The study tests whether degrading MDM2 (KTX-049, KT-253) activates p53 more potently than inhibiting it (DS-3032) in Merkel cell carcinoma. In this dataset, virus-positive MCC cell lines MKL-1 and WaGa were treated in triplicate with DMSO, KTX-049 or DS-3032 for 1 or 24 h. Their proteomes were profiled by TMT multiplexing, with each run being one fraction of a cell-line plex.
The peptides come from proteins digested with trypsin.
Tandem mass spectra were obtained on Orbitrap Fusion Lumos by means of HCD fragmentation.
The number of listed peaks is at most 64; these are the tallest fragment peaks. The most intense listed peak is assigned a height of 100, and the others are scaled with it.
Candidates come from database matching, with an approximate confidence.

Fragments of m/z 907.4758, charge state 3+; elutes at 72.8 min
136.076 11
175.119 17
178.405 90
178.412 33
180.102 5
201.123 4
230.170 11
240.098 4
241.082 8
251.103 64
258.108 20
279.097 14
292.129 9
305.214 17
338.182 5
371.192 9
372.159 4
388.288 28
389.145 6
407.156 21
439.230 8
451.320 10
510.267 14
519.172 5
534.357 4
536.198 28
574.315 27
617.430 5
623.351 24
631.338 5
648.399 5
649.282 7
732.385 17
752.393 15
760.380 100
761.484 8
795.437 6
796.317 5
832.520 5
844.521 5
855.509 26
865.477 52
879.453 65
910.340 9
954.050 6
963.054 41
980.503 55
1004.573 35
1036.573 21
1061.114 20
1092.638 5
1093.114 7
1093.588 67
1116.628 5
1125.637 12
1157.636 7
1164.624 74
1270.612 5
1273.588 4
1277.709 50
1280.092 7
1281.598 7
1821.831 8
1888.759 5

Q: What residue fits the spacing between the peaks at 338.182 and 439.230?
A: Between the peaks lies a gap of 101.048, matching threonine (T), for which the residue mass is 101.048.

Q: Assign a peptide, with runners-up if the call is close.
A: DYQELM[+15.9949]NTK[+304.2071]LALDLEIATYR
Match probability: 0.99

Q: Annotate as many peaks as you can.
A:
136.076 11 imm(Y)
175.119 17 y1+
178.405 90 ?
178.412 33 ?
180.102 5 ?
201.123 4 ?
230.170 11 ?
240.098 4 int. QE-H2O
241.082 8 ?
251.103 64 a2+
258.108 20 int. QE
279.097 14 b2+
292.129 9 int. YQ
305.214 17 tag ion
338.182 5 y2+
371.192 9 int. QEL
372.159 4 ?
388.288 28 ?
389.145 6 b3-H2O+
407.156 21 b3+
439.230 8 y3+
451.320 10 ?
510.267 14 y4+
519.172 5 b4-NH3+
534.357 4 int. TK[+304.2071]
536.198 28 b4+
574.315 27 ?
617.430 5 int. K[+304.2071]LA
623.351 24 y5+
631.338 5 ?
648.399 5 int. NTK[+304.2071]
649.282 7 b5+
732.385 17 ?
752.393 15 y6+
760.380 100 ?
761.484 8 int. NTK[+304.2071]L
795.437 6 int. M[+15.9949]NTK[+304.2071]
796.317 5 b6+
832.520 5 ?
844.521 5 ?
855.509 26 y12++
865.477 52 y7+
879.453 65 ?
910.340 9 ?
954.050 6 y14-H2O++
963.054 41 y14++
980.503 55 y8+
1004.573 35 y15-CH4SO++
1036.573 21 y15++
1061.114 20 y16-CH4SO++
1092.638 5 ?
1093.114 7 y16++
1093.588 67 y9+
1116.628 5 ?
1125.637 12 y17-CH4SO++
1157.636 7 y17++
1164.624 74 y10+
1270.612 5 ?
1273.588 4 ?
1277.709 50 y11+
1280.092 7 ?
1281.598 7 ?
1821.831 8 ?
1888.759 5 ?

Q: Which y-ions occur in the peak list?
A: y1, y2, y3, y4, y5, y6, y7, y8, y9, y10, y11, y12, y14, y15, y16 and y17.

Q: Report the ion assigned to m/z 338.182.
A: m/z 338.182 is labelled y2+, which refers to the last 2 residues (YR), charge 1+.

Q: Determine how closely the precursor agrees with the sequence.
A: The mass error is -0.3 ppm, as the calculated m/z is 907.4761.